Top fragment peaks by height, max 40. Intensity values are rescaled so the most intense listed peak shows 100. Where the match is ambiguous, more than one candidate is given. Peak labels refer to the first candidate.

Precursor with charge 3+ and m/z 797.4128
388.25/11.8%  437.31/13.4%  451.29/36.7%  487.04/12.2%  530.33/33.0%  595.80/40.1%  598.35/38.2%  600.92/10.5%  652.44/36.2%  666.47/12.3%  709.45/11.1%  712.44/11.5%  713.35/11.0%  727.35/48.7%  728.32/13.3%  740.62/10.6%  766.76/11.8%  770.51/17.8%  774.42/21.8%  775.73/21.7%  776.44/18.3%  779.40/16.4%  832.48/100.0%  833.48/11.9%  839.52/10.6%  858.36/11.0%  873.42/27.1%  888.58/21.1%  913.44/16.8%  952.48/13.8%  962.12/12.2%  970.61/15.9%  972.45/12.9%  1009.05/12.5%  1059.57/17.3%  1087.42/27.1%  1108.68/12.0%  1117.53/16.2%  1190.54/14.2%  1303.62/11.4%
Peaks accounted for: y1 +K[TMTpro] 451.29; y2 +M[Oxidation] 598.35; y3 +E 727.35; y4 +M 858.36; y5 +N 972.45; y6 +D 1087.42; y7++ +I 600.92; y8++ +M 666.47; b4 774.42; b7 +VGE 1059.57; b7++ 530.33; b8 +M 1190.54; b8++ 595.80; b9 +I 1303.62; b9++ 652.44; b11++ +DN 766.76; b12++ +M 832.48; b6-NH3 913.44; b14++ or y14-NH3++ 970.61; y3 13C 728.32
ID: [TMTpro]-EVLQVGEMIDNMEM[Oxidation]K[TMTpro]
Conf.: firm
PTMs: a TMTpro tag on the N-terminus, oxidation on M14 and a TMTpro tag on K15
Precursor mass error: -0.9 ppm
Matched intensity: 64%
Bonds covered: 9 of 14
Protein's organism: Homo sapiens
Precursor neutral mass: 2389.217 Da

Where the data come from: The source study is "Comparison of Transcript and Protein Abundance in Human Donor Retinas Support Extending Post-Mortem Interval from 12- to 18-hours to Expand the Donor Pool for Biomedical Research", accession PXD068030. Sample origin: Homo sapiens. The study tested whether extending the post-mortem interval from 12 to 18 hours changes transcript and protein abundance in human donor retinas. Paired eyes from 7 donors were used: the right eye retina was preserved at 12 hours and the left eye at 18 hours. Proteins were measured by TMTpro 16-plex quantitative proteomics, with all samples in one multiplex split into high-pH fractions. Sample conditions: material: retina (macular punch inferior to fovea); mixed in multiplex: post-mortem interval 12 h and 18 h, 7 donors; fraction: high pH fraction 25% acetonitrile. The peptides come from proteins digested with trypsin. The mass spectrometer used was Orbitrap Eclipse, with CID as the fragmentation method. Fragment tolerance: 0.5 m/z.